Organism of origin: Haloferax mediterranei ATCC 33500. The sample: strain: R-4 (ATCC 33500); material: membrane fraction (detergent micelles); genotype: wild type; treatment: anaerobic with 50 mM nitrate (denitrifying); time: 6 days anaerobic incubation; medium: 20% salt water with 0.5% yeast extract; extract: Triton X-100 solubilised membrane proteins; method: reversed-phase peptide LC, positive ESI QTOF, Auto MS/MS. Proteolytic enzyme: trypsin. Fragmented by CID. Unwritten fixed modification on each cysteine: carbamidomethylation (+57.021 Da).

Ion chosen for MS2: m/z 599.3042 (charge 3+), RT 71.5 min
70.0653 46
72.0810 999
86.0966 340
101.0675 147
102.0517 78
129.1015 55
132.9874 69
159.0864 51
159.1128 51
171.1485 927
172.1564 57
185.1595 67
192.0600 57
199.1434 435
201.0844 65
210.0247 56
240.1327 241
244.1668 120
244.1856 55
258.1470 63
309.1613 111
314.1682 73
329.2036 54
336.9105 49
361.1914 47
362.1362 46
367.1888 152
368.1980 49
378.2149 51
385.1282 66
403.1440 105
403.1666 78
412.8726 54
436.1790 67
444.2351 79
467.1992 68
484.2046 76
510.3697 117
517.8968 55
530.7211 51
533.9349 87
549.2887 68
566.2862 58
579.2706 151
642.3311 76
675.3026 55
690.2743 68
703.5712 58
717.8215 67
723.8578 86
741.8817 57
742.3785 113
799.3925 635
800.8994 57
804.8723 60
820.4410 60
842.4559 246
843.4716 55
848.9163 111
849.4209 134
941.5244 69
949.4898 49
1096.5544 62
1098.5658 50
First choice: VVDAESVFELKPDYGK
Probability: 0.90
Precursor mass error: -7.3 ppm
Share of listed intensity explained: 55%
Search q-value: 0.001
Protein match: Acyl-CoA carboxylase subunit beta (HFX_1513, I3R4R0)
Taxon: Haloferax mediterranei
What each peak is: V immonium (72.0810) | a2 (171.1485) | y14^2 (799.3925) | b2 (199.1434) | L/I immonium (86.0966) | y3 (367.1888) | y5 (579.2706) | y15^2 13C (849.4209) | y15^2 (848.9163) | int(DAES) (403.1440) | b3 (314.1682) | int(AE) (201.0844) | y9 (1096.5544) | y7 (820.4410) | y1-H2O (129.1015) | y8 (949.4898) | P immonium (70.0653)